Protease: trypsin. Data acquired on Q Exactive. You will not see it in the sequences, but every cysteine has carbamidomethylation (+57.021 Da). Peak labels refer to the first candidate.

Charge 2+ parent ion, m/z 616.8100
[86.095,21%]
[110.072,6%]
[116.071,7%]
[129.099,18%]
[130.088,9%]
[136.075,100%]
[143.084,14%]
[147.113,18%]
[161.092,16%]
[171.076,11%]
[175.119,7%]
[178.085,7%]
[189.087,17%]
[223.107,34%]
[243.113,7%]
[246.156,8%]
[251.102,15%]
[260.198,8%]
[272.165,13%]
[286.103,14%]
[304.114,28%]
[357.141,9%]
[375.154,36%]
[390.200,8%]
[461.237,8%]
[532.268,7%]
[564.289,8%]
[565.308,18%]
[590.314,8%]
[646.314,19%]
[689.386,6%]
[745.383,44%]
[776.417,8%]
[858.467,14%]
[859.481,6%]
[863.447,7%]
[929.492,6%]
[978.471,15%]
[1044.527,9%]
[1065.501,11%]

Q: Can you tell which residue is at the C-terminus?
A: K = lysine.

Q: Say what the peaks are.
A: 147.11 [y1 +K] | 390.20 [y3 +NE] | 461.24 [y4 +A] | 532.27 [y5 +A] | 646.31 [y6 +N] | 745.38 [y7 +V] | 858.47 [y8 +I] | 929.49 [y9 +A] | 1044.53 [y10 +D] | 189.09 [b2 +ST] | 304.11 [b3 +D] | 375.15 [b4 +A] | 130.09 [y1-NH3] | 564.29 [y11-H2O++] | 171.08 [b2-H2O] | 286.10 [b3-H2O] | 357.14 [b4-H2O] | 161.09 [a2] | 86.10 [imm. L/I]

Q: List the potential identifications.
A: STDAIVNAANEK (very strong, 99%)

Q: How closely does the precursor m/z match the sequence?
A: From the calculated m/z, 616.8095, an error of +0.8 ppm follows.

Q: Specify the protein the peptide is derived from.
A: (wild Malaysian banana) hypothetical protein (GSMUA_75400.1, A0A804I4Z4, Musa acuminata), residues 100 to 111.